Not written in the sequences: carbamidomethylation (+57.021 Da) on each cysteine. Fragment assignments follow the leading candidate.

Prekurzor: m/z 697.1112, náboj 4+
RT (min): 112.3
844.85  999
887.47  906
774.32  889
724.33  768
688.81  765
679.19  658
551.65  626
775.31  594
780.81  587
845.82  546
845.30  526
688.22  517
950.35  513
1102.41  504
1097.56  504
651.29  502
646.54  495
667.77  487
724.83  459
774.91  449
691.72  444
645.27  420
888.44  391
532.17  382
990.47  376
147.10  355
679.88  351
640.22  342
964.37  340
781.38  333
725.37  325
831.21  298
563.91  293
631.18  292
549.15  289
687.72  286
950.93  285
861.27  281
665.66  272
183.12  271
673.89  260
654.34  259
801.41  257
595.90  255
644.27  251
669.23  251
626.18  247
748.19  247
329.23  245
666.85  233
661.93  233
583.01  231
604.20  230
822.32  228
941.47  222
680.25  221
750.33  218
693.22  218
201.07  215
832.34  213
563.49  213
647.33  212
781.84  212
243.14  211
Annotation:
y4 532.17
b15^3 563.91
y5 645.27
b12^2 667.77
b13^2 724.33
y6 774.32
b14^2 780.81
b15^2 844.85
y7 887.47
y7 M+1 888.44
b17-NH3^2 or b17-H2O^2 941.47
b17^2 950.35
y9 1097.56
Ranking: {"SNQTNHKPSPDQIIQPLLELDQNR": "90%"}
Mass error: +0.1 ppm; Matched intensity: 30%; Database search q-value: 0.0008; Species: Mus musculus

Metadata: Sampled organism(s): Mus musculus. Enzymatic digestion was performed using trypsin. Acquisition details: instrument Orbitrap Fusion Lumos, fragmentation HCD. Fragment masses are of low resolution, good to about 0.5 m/z.